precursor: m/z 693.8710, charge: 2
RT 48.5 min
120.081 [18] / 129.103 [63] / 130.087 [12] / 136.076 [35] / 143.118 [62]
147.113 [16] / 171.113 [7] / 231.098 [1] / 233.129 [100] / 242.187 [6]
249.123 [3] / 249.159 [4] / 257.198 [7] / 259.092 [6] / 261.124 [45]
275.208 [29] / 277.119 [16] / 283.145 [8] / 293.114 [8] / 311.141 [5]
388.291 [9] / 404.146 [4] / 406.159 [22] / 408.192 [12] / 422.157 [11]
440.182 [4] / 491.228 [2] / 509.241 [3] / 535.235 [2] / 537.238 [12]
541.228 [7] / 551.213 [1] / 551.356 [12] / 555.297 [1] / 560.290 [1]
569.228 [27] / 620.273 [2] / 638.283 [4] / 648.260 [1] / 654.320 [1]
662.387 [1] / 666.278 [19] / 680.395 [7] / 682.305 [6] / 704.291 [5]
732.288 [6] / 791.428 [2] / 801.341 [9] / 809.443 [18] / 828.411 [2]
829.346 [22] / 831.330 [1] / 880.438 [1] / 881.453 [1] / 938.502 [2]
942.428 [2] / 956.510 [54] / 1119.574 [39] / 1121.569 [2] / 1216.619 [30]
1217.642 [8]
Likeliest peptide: AVPYFEEYIKK
Estimated confidence: 99%
Modifications: none
Molecular formula: C68H99N13O18
Precursor mass error: +3.1 ppm
Matched intensity: 91%
Cleavages seen: 9 of 10
Precursor neutral mass: 1385.727 Da
Order not fixed by the main ion series: A1-V2
Peak annotations: Imm-F = 120.081; y1-18 = 129.103; y1-17 = 130.087; Imm-Y = 136.076; a2 = 143.118; y1 = 147.113; b2 = 171.113; internal EE-28 = 231.098; internal PY-28 = 233.129; internal IK = 242.187; internal FE-28 = 249.123; y2-18 = 257.198; internal EE = 259.092; internal PY = 261.124; y2 = 275.208; internal FE = 277.119; internal YF-28 = 283.145; internal EY = 293.114; internal YF = 311.141; y3 = 388.291; internal EEY-18 = 404.146; internal FEE = 406.159; internal PYF = 408.192; internal EEY = 422.157; internal YFE = 440.182; internal PYFE = 537.238; y4 = 551.356; y8^2+ = 560.290; internal YFEE = 569.228; y5-18 = 662.387; internal PYFEE = 666.278; y5 = 680.395; y6-18 = 791.428; y6 = 809.443; internal PYFEEY = 829.346; y7-18 = 938.502; y7 = 956.510; y8 = 1119.574; y9 = 1216.619

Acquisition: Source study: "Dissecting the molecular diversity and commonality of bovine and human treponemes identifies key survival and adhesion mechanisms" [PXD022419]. Conditions of this sample: material: cell pellet. Protein digestion was performed with trypsin. Mass spectrometer used: Q Exactive.